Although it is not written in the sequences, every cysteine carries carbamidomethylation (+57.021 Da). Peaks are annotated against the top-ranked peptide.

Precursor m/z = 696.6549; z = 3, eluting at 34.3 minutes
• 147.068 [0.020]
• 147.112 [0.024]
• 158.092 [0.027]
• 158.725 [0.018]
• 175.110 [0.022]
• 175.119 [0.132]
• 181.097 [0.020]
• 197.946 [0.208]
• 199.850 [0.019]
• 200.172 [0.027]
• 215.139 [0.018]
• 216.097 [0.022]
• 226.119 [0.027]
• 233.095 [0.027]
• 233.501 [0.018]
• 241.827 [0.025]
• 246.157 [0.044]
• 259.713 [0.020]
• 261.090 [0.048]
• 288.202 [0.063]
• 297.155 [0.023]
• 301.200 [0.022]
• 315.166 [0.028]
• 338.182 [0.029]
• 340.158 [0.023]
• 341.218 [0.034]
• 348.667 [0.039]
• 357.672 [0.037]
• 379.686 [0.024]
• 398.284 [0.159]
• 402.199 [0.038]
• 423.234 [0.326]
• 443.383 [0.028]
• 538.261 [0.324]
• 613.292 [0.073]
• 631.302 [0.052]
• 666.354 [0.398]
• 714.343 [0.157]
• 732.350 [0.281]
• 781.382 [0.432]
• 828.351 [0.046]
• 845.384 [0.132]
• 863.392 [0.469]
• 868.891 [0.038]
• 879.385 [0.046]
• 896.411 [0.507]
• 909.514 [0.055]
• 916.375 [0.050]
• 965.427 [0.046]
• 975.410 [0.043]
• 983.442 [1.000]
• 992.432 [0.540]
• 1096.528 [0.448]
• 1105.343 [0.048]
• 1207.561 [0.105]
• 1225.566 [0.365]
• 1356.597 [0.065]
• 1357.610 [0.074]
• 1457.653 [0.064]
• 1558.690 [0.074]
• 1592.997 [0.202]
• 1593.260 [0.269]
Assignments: 175.119 is y1+; 423.234 is y3+; 538.261 is y4+; 666.354 is y5+; 781.382 is y6+; 896.411 is y7+; 983.442 is y8+; 1096.528 is y9+; 1225.566 is y10+; 613.292 is y10++; 1356.597 is y11+; 1457.653 is y12+; 1558.690 is y13+; 315.166 is b3+; 402.199 is b4+; 631.302 is b6+; 732.350 is b7+; 863.392 is b8+; 992.432 is b9+; 158.092 is y1-NH3+; 879.385 is y7-NH3+; 965.427 is y8-H2O+; 1207.561 is y10-H2O+; 297.155 is b3-H2O+; 714.343 is b7-H2O+; 357.672 is b7-H2O++; 845.384 is b8-H2O+; 975.410 is b9-NH3+; 216.097 is SQ internal; 233.095 is TM internal; 261.090 is ME internal; 1357.610 is y11+ iso1
Possible sequences:
* KGESQTTMELSDDKDFTR	near certain, 99%
Elemental formula: C85H138N24O35S | Calculated monoisotopic mass: 2086.9477 Da | Explained intensity: 80% | Backbone bonds with an ion: 14 of 17 | Residues whose order the peaks leave open: K1-E3, F16-T17

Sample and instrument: Organism(s): Schistosoma mansoni. Recorded for this sample: material: esophageal fragment of adult worm; time: adult, 45 days after mouse infection. Peptides were produced with trypsin as the protease. Instrument for these spectra: Q Exactive HF.